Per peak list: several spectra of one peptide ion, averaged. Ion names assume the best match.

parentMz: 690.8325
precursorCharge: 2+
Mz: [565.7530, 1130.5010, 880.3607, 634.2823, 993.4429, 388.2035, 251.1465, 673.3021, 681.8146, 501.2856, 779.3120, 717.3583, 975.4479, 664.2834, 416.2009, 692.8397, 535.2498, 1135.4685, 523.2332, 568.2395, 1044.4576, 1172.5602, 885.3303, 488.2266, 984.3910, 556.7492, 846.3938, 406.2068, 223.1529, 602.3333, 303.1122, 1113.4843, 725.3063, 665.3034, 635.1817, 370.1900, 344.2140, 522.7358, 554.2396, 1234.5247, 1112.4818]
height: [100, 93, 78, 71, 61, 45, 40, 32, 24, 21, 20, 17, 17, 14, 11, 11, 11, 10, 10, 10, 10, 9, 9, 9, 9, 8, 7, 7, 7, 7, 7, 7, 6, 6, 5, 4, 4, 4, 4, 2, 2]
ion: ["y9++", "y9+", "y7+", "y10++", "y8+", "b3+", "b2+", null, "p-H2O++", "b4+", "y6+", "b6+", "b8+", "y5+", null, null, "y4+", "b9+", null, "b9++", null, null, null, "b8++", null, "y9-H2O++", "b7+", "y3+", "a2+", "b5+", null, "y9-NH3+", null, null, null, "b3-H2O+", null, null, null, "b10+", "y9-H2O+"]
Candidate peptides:
- LHHLTDEEC[Carbamidomethyl]VK [99%]
Calculated monoisotopic mass: 1379.6503 Da | Backbone bonds with an ion: 10 of 10 | Stretches of unproven order: none

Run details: Species: Zea mays. The fragmentation method was CID.